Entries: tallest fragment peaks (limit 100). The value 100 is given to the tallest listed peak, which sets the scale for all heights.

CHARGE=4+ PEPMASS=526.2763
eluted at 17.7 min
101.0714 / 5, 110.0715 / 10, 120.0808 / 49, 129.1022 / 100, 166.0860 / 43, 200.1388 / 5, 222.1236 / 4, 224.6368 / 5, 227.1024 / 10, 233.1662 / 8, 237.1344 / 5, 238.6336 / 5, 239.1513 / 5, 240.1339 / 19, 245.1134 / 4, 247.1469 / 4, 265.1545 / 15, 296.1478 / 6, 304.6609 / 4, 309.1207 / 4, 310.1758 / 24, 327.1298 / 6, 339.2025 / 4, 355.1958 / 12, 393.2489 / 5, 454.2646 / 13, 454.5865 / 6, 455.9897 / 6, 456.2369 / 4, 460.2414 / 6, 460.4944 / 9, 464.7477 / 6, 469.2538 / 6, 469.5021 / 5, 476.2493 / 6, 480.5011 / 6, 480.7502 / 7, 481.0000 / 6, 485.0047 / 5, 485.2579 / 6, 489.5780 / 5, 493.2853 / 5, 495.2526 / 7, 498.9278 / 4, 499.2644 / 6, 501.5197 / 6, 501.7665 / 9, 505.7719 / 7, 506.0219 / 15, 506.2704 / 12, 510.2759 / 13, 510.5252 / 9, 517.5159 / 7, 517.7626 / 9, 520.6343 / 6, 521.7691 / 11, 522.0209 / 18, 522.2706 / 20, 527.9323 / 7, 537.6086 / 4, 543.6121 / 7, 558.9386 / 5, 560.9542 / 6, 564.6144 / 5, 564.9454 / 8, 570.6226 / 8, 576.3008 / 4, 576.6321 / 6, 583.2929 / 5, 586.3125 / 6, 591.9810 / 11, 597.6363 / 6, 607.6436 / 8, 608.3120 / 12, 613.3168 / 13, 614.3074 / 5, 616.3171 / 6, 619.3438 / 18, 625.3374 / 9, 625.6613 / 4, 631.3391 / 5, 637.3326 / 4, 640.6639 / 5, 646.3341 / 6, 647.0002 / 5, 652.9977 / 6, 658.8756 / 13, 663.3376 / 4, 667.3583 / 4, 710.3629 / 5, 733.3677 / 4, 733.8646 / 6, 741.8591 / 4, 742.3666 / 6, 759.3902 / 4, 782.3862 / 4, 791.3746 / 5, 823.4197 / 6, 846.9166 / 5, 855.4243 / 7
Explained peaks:
ion	m/z
Imm-Q	101.0714
Imm-H	110.0715
b2-H2O++	120.0808
y1	166.0860
b4-NH3++	238.6336
b2-H2O	239.1513
b2-NH3	240.1339
b4++	247.1469
y2	265.1545
b5-NH3++	296.1478
b5++	304.6609
y5++	310.1758
b3-NH3	339.2025
internal-PEK	355.1958
y3	393.2489
internal-PEKV	454.2646
b4	493.2853
b13+++	495.2526
y13+++	498.9278
y13+++ M+1	499.2644
p-CH4SO++++	510.2759
p-CH4SO++++ M+1	510.5252
p-H2O++++	521.7691
p-NH3++++	522.0209
p-NH3++++ M+1	522.2706
b15+++	570.6226
b5	608.3120
b16+++	613.3168
y5	619.3438
y11-H2O++	631.3391
b17+++	646.3341
b11++	663.3376
b13-H2O++	733.3677
b13-NH3++	733.8646
b13++	742.3666
b14-NH3++	782.3862
b15-NH3++	846.9166
b15++	855.4243
Proposed sequence: KQVHDTNM[+15.9949]RAKGTPEKVF
Confidence: 0.90
Molecular formula: C90H148N28O28S; Calculated monoisotopic mass: 2101.0739 Da; Precursor error: +1.1 ppm; Share of listed intensity explained: 46%; Backbone bonds with an ion: 7 of 17; Protein's organism: Homo sapiens; Order not fixed by the main ion series: K1-H4, T6-K11, G12-T13, P14-E15

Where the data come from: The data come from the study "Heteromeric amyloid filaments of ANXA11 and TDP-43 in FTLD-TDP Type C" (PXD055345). Organism(s): Homo sapiens. Peptides were generated by digestion with chymotrypsin. Run on Q Exactive Plus, fragmented with HCD.